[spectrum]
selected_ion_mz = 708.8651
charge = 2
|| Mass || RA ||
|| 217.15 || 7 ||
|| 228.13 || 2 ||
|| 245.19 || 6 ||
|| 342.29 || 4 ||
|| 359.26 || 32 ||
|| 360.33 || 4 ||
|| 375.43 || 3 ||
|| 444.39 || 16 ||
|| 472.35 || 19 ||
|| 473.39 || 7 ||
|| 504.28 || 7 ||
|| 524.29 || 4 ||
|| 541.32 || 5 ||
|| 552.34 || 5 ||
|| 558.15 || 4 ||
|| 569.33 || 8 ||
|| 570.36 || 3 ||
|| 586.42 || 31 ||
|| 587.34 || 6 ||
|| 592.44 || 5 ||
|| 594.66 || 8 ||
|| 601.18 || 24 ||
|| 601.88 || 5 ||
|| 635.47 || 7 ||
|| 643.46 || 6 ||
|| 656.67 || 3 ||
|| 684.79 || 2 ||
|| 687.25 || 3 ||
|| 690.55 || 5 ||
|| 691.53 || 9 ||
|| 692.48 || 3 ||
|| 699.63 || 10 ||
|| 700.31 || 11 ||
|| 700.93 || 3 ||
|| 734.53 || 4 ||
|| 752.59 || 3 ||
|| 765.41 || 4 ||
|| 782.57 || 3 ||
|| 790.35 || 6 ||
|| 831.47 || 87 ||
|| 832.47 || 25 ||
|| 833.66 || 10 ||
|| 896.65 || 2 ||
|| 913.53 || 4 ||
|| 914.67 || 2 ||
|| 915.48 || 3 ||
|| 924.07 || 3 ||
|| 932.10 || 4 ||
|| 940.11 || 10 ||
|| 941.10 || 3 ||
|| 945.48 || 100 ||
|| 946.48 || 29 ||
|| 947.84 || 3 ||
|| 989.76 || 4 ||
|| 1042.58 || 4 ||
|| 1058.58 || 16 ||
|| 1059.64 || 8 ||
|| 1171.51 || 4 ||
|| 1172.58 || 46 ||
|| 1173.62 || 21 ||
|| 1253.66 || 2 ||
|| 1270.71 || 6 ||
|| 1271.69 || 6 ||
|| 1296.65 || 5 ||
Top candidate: MININPVMEEVK
Probability correct: 99%
PTMs: none
Elemental formula: C61H105N15O19S2
Calculated mass: 1415.7153 Da
Error: +0.3 ppm
Explained intensity: 76%
Bond coverage: 11 of 11
Observed mass: 1415.716 Da
Peak assignments: 217.15 -> a(2); 245.19 -> b(2); 342.29 -> b(3)-NH3; 359.26 -> b(3); 360.33 -> b(3) iso1; 444.39 -> a(4); 472.35 -> b(4); 504.28 -> y(4); 569.33 -> b(5)-NH3; 570.36 -> b(5)-NH3 iso1; 586.42 -> b(5); 587.34 -> b(5) iso1; 635.47 -> y(5); 643.46 -> y(11)++; 699.63 -> prec-H2O++; 734.53 -> y(6); 765.41 -> b(7)-NH3; 782.57 -> b(7); 831.47 -> y(7); 832.47 -> y(7) iso1; 913.53 -> b(8); 914.67 -> b(8) iso1; 945.48 -> y(8); 946.48 -> y(8) iso1; 1042.58 -> b(9); 1058.58 -> y(9); 1059.64 -> y(9) iso1; 1171.51 -> b(10); 1172.58 -> y(10); 1173.62 -> y(10) iso1; 1253.66 -> b(11)-NH3; 1270.71 -> b(11); 1271.69 -> b(11) iso1

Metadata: The study's record names Bathymodiolus thermophilus and Bathymodiolus azoricus. Conditions of this sample: material: gill tissue. The digesting enzyme was trypsin. Expect fragment mass errors of up to 0.5 m/z.